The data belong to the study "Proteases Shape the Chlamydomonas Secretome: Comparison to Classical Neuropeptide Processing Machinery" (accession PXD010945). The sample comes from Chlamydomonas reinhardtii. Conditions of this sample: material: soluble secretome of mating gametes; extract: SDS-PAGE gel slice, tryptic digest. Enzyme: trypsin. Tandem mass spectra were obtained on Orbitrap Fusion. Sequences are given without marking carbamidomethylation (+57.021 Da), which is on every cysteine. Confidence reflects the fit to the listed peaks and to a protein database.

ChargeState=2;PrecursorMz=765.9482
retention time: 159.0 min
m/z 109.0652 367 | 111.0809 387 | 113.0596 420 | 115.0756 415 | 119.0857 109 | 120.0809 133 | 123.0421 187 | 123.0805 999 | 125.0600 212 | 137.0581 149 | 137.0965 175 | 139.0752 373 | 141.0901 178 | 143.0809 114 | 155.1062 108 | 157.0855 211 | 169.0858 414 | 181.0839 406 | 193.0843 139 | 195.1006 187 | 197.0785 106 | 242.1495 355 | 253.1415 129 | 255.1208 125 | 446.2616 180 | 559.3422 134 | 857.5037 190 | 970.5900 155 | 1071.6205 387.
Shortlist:
* AAVFATLAQVIGELK (0.99)
Modified residues: none
Formula: C71H119N17O20
Backbone bonds with an ion: 6 of 14
Species: Chlamydomonas reinhardtii
Measured neutral mass: 1529.882 Da
Residues the ladder does not order: F4-T6, A8-V10, G12-K15
Matched peaks: imm. F 120.0809; b2 143.0809; b3 242.1495; y4 446.2616; y5 559.3422; y8 857.5037; y9 970.5900